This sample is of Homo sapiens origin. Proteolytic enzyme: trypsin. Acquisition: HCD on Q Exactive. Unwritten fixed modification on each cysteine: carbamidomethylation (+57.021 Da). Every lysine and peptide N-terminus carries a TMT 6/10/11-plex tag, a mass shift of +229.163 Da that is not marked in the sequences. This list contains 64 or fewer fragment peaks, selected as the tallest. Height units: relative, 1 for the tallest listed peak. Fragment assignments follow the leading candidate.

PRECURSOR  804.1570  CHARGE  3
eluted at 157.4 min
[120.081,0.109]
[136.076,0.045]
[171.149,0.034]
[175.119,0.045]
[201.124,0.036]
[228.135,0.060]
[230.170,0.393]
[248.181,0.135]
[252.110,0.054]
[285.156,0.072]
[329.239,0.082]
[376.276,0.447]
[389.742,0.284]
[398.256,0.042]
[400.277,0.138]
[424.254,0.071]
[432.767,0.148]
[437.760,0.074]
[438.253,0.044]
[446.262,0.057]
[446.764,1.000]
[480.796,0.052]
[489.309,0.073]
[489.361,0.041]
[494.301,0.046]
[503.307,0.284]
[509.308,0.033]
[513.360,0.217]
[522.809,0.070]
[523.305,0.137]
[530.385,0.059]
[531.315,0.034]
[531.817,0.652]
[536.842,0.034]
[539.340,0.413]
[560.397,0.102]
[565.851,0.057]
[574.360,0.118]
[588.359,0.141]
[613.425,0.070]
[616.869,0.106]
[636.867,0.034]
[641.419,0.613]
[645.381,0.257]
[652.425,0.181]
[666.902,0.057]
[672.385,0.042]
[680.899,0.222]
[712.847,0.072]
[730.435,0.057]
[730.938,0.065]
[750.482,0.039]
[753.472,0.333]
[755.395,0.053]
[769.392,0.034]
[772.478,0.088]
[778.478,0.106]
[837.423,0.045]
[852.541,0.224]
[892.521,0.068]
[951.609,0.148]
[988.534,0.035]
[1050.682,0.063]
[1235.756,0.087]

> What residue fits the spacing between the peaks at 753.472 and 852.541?
For a gap of 99.069, the match is valine (V), with residue mass 99.068.

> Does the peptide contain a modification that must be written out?
No modification to report.

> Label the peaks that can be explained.
376.28 = y1 +K | 539.34 = y2 +Y | 652.43 = y3 +L | 753.47 = y4 +T | 852.54 = y5 +V | 951.61 = y6 +V | 1050.68 = y7 +V | 1235.76 = y10 +GGA | 329.24 = b1 +V | 400.28 = b2 +A | 513.36 = b3 +L | 641.42 = b4 +Q | 778.48 = b5 +H | 389.74 = b5++ | 892.52 = b6 +N | 446.76 = b6++ | 503.31 = b7++ +L | 531.82 = b8++ +G | 588.36 = b9++ +I | 616.87 = b10++ +G | 645.38 = b11++ +G | 680.90 = b12++ +A | 730.44 = b13++ +V | 437.76 = b6-H2O++ | 438.25 = b6-NH3++ | 494.30 = b7-H2O++ | 522.81 = b8-H2O++ | 523.31 = b8-NH3++ | 636.87 = b11-NH3++ | 672.39 = b12-NH3++ | 613.43 = a4 | 750.48 = a5 | 201.12 = int VT | 228.14 = int NL | 252.11 = int HN | 285.16 = int NLG | 136.08 = imm. Y | 230.17 = tag ion | 730.94 = b13++ isotope

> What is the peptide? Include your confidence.
- VALQHNLGIGGAVVVTLYK: confident, 99%

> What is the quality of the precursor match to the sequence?
Theoretical m/z = 804.1577, thus error = -0.9 ppm.

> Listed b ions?
b1, b2, b3, b4, b5, b6, b7, b8, b9, b10, b11, b12 and b13.

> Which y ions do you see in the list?
y1, y2, y3, y4, y5, y6, y7 and y10.

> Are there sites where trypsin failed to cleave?
Missed cleavages: none.